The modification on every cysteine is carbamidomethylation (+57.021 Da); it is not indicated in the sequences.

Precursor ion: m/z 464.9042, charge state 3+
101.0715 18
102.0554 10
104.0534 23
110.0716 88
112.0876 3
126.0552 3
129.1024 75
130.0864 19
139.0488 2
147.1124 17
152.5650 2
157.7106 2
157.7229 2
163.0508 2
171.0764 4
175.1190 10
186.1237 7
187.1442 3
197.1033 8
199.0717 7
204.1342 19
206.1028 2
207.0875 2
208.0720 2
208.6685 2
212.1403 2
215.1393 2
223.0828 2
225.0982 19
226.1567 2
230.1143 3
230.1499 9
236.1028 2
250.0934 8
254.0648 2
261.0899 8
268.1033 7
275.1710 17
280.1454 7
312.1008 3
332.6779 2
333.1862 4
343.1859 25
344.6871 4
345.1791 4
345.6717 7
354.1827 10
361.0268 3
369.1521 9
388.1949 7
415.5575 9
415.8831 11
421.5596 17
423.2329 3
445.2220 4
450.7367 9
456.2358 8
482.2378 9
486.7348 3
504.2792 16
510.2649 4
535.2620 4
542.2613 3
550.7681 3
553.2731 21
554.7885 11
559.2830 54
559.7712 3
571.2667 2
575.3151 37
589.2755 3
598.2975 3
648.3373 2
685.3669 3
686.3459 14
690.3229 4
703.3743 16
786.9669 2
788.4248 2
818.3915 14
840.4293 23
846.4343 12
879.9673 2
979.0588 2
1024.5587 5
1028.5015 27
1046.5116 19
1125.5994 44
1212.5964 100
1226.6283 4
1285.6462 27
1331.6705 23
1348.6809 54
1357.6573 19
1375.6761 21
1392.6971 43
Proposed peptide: [+43.0058]-SHTLAHQATQAGK
Posterior probability: 85%
Modified residues: carbamylation on the N-terminus
Formula: C57H93N21O20
Calculated mass: 1391.6906 Da
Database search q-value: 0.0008
Precursor neutral mass: 1391.691 Da
Order not fixed by the main ion series: T9-Q10
Fragment assignments:
101.0715  imm. Q
110.0716  imm. H
129.1024  y(1)-H2O+
130.0864  y(1)-NH3+
147.1124  y(1)+
186.1237  y(2)-H2O+
204.1342  y(2)+
250.0934  b(2)-H2O+
268.1033  b(2)+
275.1710  y(3)+
343.1859  y(7)-H2O++
345.6717  b(6)++
369.1521  b(3)+
421.5596  y(12)+++
423.2329  int HTLA
445.2220  b(8)++
456.2358  y(9)++
482.2378  b(4)+
486.7348  b(9)-H2O++
504.2792  y(5)+
535.2620  b(5)-H2O+
550.7681  b(10)-H2O++
553.2731  b(5)+
554.7885  y(11)-NH3++
559.7712  b(10)++
575.3151  y(6)+
685.3669  y(7)-H2O+
686.3459  y(7)-NH3+
690.3229  b(6)+
703.3743  y(7)+
818.3915  b(7)+
840.4293  y(8)+
1024.5587  y(10)+
1125.5994  y(11)+
1392.6971  parent+

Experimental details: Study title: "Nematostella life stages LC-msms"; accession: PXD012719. Source organism: Nematostella vectensis. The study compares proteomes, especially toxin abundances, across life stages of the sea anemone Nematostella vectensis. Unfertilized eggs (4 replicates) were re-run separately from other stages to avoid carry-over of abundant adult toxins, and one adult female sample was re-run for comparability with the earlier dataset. The enzyme used for digestion was trypsin. Spectra were acquired on Q Exactive. These are deconvoluted peaks, so an ion of higher charge, the precursor included, can appear at its 1+ m/z.